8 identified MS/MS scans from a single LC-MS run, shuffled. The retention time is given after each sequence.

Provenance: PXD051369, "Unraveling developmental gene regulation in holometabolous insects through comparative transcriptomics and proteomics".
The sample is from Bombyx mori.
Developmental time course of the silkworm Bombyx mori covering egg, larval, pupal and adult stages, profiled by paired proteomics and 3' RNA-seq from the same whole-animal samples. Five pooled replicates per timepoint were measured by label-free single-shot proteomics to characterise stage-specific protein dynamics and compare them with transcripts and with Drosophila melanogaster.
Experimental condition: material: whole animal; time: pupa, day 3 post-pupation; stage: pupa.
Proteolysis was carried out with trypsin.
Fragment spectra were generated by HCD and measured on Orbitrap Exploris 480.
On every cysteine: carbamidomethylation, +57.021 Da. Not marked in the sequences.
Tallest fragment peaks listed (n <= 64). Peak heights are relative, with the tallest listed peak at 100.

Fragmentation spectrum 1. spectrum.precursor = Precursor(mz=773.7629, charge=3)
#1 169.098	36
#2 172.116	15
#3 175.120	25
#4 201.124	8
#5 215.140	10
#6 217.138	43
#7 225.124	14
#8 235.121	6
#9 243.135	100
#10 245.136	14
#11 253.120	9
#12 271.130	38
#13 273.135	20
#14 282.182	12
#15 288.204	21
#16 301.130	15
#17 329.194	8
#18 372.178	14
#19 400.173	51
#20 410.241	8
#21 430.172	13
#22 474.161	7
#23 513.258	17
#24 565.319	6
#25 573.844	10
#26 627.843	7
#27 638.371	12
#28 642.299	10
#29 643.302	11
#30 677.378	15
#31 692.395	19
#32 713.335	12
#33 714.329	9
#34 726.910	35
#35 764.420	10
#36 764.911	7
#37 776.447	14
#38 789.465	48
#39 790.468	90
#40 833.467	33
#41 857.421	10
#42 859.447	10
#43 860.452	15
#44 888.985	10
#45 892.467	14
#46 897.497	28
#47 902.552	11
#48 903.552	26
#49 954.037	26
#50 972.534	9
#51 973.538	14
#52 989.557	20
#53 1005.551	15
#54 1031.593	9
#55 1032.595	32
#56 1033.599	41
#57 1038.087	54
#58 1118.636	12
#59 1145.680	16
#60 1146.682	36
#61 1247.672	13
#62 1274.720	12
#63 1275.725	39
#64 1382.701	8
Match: MLPALQNVVVVNEWAGLRPGR
Conf.: confident
Assignments: 175.120 (y1); 329.194 (y3); 627.843 (y11^2); 677.378 (y12^2); 726.910 (y13^2); 776.447 (y14^2); 833.467 (y15^2); 897.497 (y16^2); 954.037 (y17^2); 989.557 (y18^2); 1038.087 (y19^2); 692.395 (y19^3); 245.136 (b2); 638.371 (y6-NH3); 888.985 (y16-NH3^2); 1146.682 (b11-H2O); 217.138 (a2); 282.182 (internal-LPA); 410.241 (internal-PALQ); 430.172 (internal-NEW)
Recorded at 110.0 min

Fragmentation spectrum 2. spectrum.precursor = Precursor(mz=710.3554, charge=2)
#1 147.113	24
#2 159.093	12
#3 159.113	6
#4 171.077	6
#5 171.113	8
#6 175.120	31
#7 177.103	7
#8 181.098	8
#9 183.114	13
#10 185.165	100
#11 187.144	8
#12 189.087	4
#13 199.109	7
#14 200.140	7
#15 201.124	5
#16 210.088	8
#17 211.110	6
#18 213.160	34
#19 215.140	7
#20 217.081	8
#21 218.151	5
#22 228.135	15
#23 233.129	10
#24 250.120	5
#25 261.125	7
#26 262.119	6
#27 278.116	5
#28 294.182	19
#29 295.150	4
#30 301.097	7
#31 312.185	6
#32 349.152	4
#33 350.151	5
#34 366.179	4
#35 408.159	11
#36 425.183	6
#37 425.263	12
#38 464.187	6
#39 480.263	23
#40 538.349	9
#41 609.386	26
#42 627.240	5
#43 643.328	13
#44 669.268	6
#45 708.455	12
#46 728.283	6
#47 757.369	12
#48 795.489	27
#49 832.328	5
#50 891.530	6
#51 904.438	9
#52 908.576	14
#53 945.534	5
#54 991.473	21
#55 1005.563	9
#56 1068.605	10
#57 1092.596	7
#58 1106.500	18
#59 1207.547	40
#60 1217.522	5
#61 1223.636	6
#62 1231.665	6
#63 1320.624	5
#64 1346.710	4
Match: VLTDSFNYWFK
Conf.: confident
Assignments: 147.113 (y1); 294.182 (y2); 480.263 (y3); 643.328 (y4); 757.369 (y5); 904.438 (y6); 991.473 (y7); 1106.500 (y8); 1207.547 (y9); 1320.624 (y10); 213.160 (b2); 185.165 (a2); 187.144 (internal-LT-CO); 189.087 (internal-TD-CO); 215.140 (internal-LT); 217.081 (internal-TD); 250.120 (internal-NY-CO); 262.119 (internal-FN); 278.116 (internal-NY); 349.152 (internal-SFN); 350.151 (internal-YW); 425.183 (internal-FNY); 159.093 (imm(W))
Recorded at 107.0 min

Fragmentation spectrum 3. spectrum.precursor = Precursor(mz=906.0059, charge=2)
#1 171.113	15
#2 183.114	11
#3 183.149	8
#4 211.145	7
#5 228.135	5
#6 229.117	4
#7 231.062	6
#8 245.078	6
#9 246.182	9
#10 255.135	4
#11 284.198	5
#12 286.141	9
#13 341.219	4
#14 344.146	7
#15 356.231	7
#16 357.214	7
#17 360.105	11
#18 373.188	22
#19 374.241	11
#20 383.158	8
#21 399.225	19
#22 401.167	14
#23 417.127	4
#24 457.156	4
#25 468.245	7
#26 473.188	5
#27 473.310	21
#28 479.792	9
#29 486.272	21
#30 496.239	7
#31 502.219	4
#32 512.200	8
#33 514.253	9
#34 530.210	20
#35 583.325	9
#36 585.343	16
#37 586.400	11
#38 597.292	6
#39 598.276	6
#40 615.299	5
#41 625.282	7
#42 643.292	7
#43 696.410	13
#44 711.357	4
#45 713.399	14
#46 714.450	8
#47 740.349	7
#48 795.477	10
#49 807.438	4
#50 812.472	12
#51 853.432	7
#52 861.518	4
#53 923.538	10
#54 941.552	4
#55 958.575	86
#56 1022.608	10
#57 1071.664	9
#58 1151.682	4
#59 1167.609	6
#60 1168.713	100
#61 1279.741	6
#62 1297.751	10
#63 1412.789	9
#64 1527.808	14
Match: LGIDDEPLPFQIVQVK
Conf.: confident
Assignments: 246.182 (y2); 374.241 (y3); 473.310 (y4); 714.450 (y6); 861.518 (y7); 958.575 (y8); 479.792 (y8^2); 1071.664 (y9); 1168.713 (y10); 1297.751 (y11); 1412.789 (y12); 1527.808 (y13); 171.113 (b2); 284.198 (b3); 399.225 (b4); 514.253 (b5); 643.292 (b6); 740.349 (b7); 853.432 (b8); 356.231 (y3-H2O); 357.214 (y3-NH3); 941.552 (y8-NH3); 1151.682 (y10-NH3); 1279.741 (y11-H2O); 496.239 (b5-H2O); 625.282 (b6-H2O); 615.299 (a6); 183.149 (internal-PL-CO); 211.145 (internal-PL); 228.135 (internal-VQ); 229.117 (internal-ID); 231.062 (internal-DD); 245.078 (internal-DE); 286.141 (internal-GID); 341.219 (internal-QIV); 344.146 (internal-IDD); 360.105 (internal-DDE); 373.188 (internal-PFQ); 401.167 (internal-GIDD); 457.156 (internal-DDEP); 473.188 (internal-IDDE); 486.272 (internal-LPFQ); 583.325 (internal-PLPFQ); 585.343 (internal-PFQIV); 696.410 (internal-PLPFQI); 713.399 (internal-PFQIVQ)
Recorded at 112.9 min

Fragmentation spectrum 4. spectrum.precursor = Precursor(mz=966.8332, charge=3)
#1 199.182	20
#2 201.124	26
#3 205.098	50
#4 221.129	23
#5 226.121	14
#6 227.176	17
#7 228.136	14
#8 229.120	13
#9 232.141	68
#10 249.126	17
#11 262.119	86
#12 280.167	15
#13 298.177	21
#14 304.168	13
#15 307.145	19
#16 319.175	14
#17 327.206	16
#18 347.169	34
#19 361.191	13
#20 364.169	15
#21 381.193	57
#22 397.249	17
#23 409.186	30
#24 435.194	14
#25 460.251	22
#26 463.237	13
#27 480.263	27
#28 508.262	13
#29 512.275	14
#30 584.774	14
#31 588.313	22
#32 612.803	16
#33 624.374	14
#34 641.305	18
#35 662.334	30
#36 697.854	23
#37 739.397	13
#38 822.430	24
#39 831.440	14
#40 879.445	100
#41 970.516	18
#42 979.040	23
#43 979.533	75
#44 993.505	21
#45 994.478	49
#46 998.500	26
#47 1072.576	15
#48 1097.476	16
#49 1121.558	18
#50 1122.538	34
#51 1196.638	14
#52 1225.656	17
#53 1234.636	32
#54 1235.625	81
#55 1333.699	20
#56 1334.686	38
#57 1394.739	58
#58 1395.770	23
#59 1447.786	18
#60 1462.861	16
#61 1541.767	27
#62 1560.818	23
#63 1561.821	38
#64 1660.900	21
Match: GFGFVTFADPSLVNLVLQNGPHQLDGR
Conf.: confident
Assignments: 232.141 (y2); 347.169 (y3); 460.251 (y4); 588.313 (y5); 822.430 (y7); 879.445 (y8); 993.505 (y9); 1121.558 (y10); 1234.636 (y11); 1333.699 (y12); 1560.818 (y14); 979.040 (y18^2); 205.098 (b2); 262.119 (b3); 409.186 (b4); 508.262 (b5); 970.516 (y18-NH3^2); 381.193 (a4); 480.263 (a5); 280.167 (internal-PSL-H2O); 298.177 (internal-PSL); 304.168 (internal-GFV); 327.206 (internal-LVN); 397.249 (internal-PSLV); 624.374 (internal-PSLVNL); 1561.821 (y14 13C)
Recorded at 114.3 min

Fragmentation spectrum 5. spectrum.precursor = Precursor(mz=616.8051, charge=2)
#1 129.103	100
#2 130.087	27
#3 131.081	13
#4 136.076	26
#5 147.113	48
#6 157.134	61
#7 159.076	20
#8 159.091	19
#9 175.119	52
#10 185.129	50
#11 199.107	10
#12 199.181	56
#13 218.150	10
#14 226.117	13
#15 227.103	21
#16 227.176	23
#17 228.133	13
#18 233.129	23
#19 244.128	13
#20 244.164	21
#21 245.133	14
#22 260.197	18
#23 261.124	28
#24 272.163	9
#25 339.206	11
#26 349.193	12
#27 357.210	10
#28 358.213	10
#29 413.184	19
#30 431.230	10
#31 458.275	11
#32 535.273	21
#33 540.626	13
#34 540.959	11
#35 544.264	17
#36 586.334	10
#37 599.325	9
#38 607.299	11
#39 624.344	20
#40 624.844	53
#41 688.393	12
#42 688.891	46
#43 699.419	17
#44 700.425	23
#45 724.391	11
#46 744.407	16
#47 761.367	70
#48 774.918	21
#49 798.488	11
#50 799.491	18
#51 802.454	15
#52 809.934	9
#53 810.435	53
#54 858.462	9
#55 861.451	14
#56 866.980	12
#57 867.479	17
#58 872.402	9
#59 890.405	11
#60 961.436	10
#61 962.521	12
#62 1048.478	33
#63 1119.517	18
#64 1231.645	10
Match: IASAEPEWMAK
Conf.: confident
Assignments: 147.113 (y1); 218.150 (y2); 349.193 (y3); 535.273 (y4); 761.367 (y6); 890.405 (y7); 1048.478 (y9); 1119.517 (y10); 185.129 (b2); 272.163 (b3); 129.103 (y1-H2O); 130.087 (y1-NH3); 872.402 (y7-H2O); 157.134 (a2); 244.164 (a3); 413.184 (internal-PEW); 159.091 (imm(W))
Recorded at 63.2 min

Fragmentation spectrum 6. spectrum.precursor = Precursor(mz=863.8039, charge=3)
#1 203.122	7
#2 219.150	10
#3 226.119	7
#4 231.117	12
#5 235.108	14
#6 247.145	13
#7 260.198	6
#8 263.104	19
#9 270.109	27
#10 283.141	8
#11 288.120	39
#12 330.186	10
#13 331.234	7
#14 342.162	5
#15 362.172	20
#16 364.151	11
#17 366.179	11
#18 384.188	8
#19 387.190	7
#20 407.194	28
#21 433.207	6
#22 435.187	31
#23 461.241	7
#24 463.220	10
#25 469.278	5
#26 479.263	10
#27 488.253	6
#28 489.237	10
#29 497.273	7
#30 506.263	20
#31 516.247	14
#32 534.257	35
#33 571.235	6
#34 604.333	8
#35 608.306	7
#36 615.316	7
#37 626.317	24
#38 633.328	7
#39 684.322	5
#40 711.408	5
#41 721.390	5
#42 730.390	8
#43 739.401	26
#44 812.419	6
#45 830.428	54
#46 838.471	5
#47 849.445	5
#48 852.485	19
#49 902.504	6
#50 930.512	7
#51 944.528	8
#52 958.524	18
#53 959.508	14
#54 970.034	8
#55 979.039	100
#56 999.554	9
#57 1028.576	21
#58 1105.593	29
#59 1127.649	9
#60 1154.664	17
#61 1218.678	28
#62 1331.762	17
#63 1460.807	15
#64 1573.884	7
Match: ATDFVVPGAGTLEIIFKPESGEAIK
Conf.: confident
Assignments: 260.198 (y2); 331.234 (y3); 604.333 (y6); 830.428 (y8); 958.524 (y9); 1105.593 (y10); 1218.678 (y11); 1331.762 (y12); 1460.807 (y13); 1573.884 (y14); 930.512 (y18^2); 979.039 (y19^2); 1028.576 (y20^2); 288.120 (b3); 435.187 (b4); 534.257 (b5); 633.328 (b6); 812.419 (y8-H2O); 970.034 (y19-H2O^2); 270.109 (b3-H2O); 516.247 (b5-H2O); 615.316 (b6-H2O); 407.194 (a4); 506.263 (a5); 219.150 (internal-FV-CO); 226.119 (internal-PGA); 235.108 (internal-DF-CO); 247.145 (internal-FV); 263.104 (internal-DF); 283.141 (internal-PGAG); 362.172 (internal-DFV); 364.151 (internal-TDF); 384.188 (internal-PGAGT); 461.241 (internal-DFVV); 463.220 (internal-TDFV); 497.273 (internal-PGAGTL); 571.235 (internal-PESGEA)
Recorded at 112.6 min

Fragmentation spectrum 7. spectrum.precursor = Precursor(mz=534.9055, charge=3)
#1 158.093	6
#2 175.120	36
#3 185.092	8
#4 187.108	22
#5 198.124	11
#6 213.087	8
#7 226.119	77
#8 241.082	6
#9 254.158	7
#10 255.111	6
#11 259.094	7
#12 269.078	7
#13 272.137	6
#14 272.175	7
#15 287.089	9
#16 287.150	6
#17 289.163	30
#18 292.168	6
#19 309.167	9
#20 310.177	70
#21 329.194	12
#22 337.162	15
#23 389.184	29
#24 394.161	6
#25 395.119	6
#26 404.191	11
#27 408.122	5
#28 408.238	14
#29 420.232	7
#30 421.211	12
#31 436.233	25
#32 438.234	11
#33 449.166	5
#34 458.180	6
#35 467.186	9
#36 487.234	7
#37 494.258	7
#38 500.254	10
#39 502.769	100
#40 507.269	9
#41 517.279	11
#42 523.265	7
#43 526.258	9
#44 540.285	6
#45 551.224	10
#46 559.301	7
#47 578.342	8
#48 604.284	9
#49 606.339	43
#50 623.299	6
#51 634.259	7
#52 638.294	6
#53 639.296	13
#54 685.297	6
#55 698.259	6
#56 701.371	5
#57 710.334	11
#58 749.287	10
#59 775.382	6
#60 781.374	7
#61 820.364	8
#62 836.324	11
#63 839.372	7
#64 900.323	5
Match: AGAHVVAPSDM(+15.99)M(+15.99)DNR
Conf.: confident
Assignments: 175.120 (y1); 289.163 (y2); 404.191 (y3); 551.224 (y4); 698.259 (y5); 900.323 (y7); 337.162 (b4); 436.233 (b5); 606.339 (b7); 158.093 (y1-NH3); 272.137 (y2-NH3); 749.287 (y6-CH4SO); 836.324 (y7-CH4SO); 309.167 (a4); 408.238 (a5); 578.342 (a7)
Recorded at 29.8 min

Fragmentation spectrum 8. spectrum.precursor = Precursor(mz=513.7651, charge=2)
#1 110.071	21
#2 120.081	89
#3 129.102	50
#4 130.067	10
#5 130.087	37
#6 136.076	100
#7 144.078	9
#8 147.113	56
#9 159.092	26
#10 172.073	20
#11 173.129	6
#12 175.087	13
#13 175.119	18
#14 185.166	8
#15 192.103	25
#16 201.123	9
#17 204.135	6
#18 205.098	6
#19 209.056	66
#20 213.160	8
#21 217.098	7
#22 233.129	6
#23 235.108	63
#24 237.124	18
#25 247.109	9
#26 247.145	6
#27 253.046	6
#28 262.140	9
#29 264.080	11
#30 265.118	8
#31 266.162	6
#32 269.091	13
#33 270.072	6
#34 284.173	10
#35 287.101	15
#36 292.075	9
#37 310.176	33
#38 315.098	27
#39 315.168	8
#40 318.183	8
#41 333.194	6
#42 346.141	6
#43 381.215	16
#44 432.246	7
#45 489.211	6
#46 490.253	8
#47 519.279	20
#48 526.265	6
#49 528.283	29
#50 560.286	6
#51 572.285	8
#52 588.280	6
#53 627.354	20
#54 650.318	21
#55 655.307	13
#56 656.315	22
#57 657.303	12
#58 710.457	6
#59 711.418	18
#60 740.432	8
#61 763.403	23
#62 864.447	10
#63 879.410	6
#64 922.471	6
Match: NGDIVFAYK
Conf.: confident
Assignments: 147.113 (y1); 310.176 (y2); 381.215 (y3); 528.283 (y4); 627.354 (y5); 740.432 (y6); 172.073 (b2); 287.101 (b3); 129.102 (y1-H2O); 130.087 (y1-NH3); 269.091 (b3-H2O); 270.072 (b3-NH3); 144.078 (a2); 318.183 (internal-VFA); 120.081 (imm(F)); 136.076 (imm(Y))
Recorded at 67.8 min